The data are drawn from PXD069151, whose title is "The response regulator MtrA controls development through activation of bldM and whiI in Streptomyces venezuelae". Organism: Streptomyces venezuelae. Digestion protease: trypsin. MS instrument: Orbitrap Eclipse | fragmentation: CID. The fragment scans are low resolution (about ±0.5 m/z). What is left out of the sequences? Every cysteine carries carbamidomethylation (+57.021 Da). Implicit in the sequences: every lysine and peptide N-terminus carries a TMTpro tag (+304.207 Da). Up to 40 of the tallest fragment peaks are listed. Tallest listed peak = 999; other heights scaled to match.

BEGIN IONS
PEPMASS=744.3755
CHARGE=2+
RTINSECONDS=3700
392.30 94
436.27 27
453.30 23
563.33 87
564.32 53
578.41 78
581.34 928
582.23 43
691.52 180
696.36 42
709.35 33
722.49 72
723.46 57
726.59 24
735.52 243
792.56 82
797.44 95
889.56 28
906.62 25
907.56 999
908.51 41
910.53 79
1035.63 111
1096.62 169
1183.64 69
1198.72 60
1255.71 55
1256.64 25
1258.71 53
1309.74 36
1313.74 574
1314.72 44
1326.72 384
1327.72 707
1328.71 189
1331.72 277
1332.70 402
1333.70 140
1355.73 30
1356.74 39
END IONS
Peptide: SWITDQYDR [99%]
Mods: only the fixed ones; Calculated monoisotopic mass: 1486.7377 Da; Matched intensity: 60%; From protein: Phosphoribosylformylglycinamidine synthase subunit PurL (purL, A0A5P2ARK6); Organism: Streptomyces venezuelae; Neutral mass: 1486.736 Da; Order not fixed by the main ion series: none
Peaks accounted for:
mz,ion
453.30,y3
581.34,y4
696.36,y5
797.44,y6
910.53,y7
1096.62,y8
392.30,b1
578.41,b2
691.52,b3
792.56,b4
907.56,b5
1035.63,b6
1198.72,b7
1313.74,b8
436.27,y3-NH3
563.33,y4-H2O
889.56,b5-H2O
735.52,prec-H2O 2+
582.23,y4 isotope
908.51,b5 isotope
1314.72,b8 isotope